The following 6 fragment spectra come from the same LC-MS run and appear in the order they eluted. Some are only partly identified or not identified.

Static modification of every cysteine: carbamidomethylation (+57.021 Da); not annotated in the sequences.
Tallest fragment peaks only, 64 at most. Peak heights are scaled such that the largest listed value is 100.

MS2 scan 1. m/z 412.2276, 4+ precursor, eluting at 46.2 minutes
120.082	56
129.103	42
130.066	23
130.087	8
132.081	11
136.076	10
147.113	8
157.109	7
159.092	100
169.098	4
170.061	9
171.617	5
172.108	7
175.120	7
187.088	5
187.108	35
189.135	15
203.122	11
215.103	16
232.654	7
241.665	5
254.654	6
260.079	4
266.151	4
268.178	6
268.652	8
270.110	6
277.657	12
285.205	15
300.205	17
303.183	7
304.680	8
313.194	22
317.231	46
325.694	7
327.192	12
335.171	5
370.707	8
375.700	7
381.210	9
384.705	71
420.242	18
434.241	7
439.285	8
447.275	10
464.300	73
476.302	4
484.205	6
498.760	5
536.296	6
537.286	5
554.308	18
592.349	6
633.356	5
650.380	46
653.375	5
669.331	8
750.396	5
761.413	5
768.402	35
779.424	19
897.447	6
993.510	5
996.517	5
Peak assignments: y1 = 189.135 | y2 = 317.231 | y3 = 464.300 | y3++ = 232.654 | y4 = 650.380 | y4++ = 325.694 | y5 = 779.424 | b2 = 285.205 | b5 = 554.308 | b5++ = 277.657 | b6 = 653.375 | b6++ = 327.192 | b7 = 768.402 | b7++ = 384.705 | b8++ = 434.241 | b9 = 996.517 | b9++ = 498.760 | y1-NH3 = 172.108 | y2-NH3 = 300.205 | y3-NH3 = 447.275 | y4-NH3 = 633.356 | y5-H2O = 761.413 | y5-H2O++ = 381.210 | b2-NH3 = 268.178 | b5-H2O = 536.296 | b5-NH3 = 537.286 | b5-H2O++ = 268.652 | b7-H2O = 750.396 | b7-H2O++ = 375.700 | internal DV-CO = 187.108 | internal DV = 215.103 | internal PGD = 270.110 | internal PGDVD = 484.205 | F immonium = 120.082 | W immonium = 159.092
Peptide candidates:
* RKPGDVDVEWFKR(me) [85%]
* RKPGDVDVEWFK(me)R [5%]
Localization is not certain.
Matched intensity: 72%

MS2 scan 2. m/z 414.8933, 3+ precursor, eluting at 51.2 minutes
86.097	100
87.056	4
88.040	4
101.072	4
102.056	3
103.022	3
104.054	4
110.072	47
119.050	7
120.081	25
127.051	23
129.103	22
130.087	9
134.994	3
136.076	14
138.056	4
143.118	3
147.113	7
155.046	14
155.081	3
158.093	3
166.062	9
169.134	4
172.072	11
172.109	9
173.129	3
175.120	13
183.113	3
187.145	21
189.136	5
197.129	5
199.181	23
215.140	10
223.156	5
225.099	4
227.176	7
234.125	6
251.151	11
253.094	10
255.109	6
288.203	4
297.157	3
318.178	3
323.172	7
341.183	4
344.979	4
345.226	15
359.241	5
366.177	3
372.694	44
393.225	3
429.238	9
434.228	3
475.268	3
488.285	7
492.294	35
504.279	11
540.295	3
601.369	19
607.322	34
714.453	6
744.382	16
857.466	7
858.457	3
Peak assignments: y1 = 189.136 | y2 = 288.203 | y3 = 345.226 | y4 = 492.294 | y5 = 607.322 | y6 = 744.382 | y6++ = 372.694 | y7 = 857.466 | y7++ = 429.238 | b2 = 172.072 | y1-NH3 = 172.109 | y4-NH3 = 475.268 | b2-NH3 = 155.046 | b3-H2O = 255.109 | internal TI-CO = 187.145 | internal TI-H2O = 197.129 | internal II-CO = 199.181 | internal TI = 215.140 | internal IH-CO = 223.156 | internal HD-CO = 225.099 | internal II = 227.176 | internal IH = 251.151 | internal HD = 253.094 | internal IHD = 366.177 | L/I immonium = 86.097 | N immonium = 87.056 | D immonium = 88.040 | H immonium = 110.072 | F immonium = 120.081
Peptide candidates:
* GNTIIHDFGVR(me) [85%]
Matched intensity: 68%

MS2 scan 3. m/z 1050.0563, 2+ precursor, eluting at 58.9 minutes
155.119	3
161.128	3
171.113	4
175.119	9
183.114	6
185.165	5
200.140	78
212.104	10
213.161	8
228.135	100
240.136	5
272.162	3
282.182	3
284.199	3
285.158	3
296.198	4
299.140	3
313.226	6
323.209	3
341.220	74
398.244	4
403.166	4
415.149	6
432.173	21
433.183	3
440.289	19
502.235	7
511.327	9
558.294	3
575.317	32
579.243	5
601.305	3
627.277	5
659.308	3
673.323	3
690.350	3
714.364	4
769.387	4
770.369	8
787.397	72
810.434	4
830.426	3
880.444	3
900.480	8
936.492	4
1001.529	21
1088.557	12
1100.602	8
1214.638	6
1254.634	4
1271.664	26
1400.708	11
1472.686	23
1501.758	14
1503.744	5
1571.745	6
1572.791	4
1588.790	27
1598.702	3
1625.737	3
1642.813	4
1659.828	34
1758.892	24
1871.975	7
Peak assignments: y4 = 575.317 | y5 = 690.350 | y6 = 787.397 | y7 = 900.480 | y8 = 1001.529 | y9 = 1100.602 | y10 = 1214.638 | y11 = 1271.664 | y12 = 1400.708 | y13 = 1501.758 | y14 = 1588.790 | y15 = 1659.828 | y16 = 1758.892 | y17 = 1871.975 | y17++ = 936.492 | b2 = 228.135 | b3 = 341.220 | b4 = 440.289 | b5 = 511.327 | y2-H2O = 272.162 | y4-NH3 = 558.294 | y5-NH3 = 673.323 | y6-H2O = 769.387 | y6-NH3 = 770.369 | y11-NH3 = 1254.634 | y15-NH3 = 1642.813 | b3-H2O = 323.209 | b8-H2O = 810.434 | a2 = 200.140 | a3 = 313.226 | internal VA = 171.113 | internal IV-CO = 185.165 | internal IV = 213.161 | internal IVA = 284.199
Peptide candidates:
* NIIVASTEGNVTIPDREE(me)K [50%]
* NIIVASTEGNVTIPDR(me)EEK [15%]
* NIIVASTEGNVTIPDREEK(me) [15%]
* NIIVASTEGNVTIPDRE(me)EK [5%]
Localization is not certain.

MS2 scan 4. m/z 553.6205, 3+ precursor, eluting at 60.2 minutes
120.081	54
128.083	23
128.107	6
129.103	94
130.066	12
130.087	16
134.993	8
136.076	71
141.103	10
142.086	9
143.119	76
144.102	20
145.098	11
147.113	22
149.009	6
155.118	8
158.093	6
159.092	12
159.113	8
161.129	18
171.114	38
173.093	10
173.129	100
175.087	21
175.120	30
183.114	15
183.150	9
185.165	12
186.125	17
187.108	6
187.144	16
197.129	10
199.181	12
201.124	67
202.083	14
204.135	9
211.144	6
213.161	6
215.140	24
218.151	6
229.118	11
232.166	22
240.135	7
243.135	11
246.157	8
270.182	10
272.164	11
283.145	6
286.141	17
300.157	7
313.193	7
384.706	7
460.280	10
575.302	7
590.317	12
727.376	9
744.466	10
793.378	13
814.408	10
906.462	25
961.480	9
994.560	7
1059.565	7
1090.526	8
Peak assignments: y1 = 147.113 | y2 = 218.151 | y6 = 590.317 | y7 = 727.376 | y8 = 814.408 | y9 = 961.480 | y10 = 1090.526 | b2 = 171.114 | b3 = 270.182 | y1-H2O = 129.103 | y1-NH3 = 130.087 | y2-NH3 = 201.124 | a2 = 143.119 | internal VAD = 286.141 | internal ADI = 300.157 | F immonium = 120.081
Peptide candidates:
* GIVADIEFSHGATE(me)AK [60%]
* GIVADIEFSHGATEAK(me) [20%]
Localization is not certain.

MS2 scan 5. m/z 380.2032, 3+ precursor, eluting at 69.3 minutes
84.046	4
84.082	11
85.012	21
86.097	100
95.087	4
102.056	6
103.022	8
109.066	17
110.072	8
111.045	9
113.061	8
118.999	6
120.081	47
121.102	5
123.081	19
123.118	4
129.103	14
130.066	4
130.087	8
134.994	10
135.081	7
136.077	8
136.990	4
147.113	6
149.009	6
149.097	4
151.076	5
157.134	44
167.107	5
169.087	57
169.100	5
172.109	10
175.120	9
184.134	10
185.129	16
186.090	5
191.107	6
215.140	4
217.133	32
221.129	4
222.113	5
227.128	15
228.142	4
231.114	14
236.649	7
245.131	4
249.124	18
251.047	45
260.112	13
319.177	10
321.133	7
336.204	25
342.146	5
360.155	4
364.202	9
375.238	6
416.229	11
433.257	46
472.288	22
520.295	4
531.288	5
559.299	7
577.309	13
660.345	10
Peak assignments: y2 = 336.204 | y3 = 433.257 | y3++ = 217.133 | y4 = 520.295 | y5 = 577.309 | b2 = 185.129 | y1-NH3 = 172.109 | y2-NH3 = 319.177 | y3-NH3 = 416.229 | y5-H2O = 559.299 | y6-H2O = 660.345 | a2 = 157.134 | internal FT-CO = 221.129 | internal FT-H2O = 231.114 | internal PF = 245.131 | internal FT = 249.124 | E-H2O immonium = 84.046 | L/I immonium = 86.097 | E immonium = 102.056 | F immonium = 120.081
Peptide candidates:
* ALEFTGSPFR(me) [85%]
Matched intensity: 49%

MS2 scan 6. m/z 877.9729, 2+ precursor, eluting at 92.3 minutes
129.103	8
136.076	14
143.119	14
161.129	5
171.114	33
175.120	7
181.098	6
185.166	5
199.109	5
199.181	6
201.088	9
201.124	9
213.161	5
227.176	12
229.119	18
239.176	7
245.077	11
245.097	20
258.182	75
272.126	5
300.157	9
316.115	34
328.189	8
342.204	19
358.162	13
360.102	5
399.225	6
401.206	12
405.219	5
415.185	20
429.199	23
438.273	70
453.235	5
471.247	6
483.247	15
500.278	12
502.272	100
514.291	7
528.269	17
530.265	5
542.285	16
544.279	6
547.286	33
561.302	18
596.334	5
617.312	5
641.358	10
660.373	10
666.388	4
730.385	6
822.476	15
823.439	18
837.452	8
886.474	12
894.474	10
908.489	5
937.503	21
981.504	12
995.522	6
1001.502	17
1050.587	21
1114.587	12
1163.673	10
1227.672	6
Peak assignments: nothing assigned
Peptide candidates: unassigned

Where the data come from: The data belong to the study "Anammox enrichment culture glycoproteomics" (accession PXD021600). The study covers Candidatus Kuenenia stuttgartensis and Candidatus Brocadia sapporoensis. Sample details: material: enrichment culture biomass. The digesting enzyme was trypsin. Instrument: Q Exactive; fragmentation: HCD.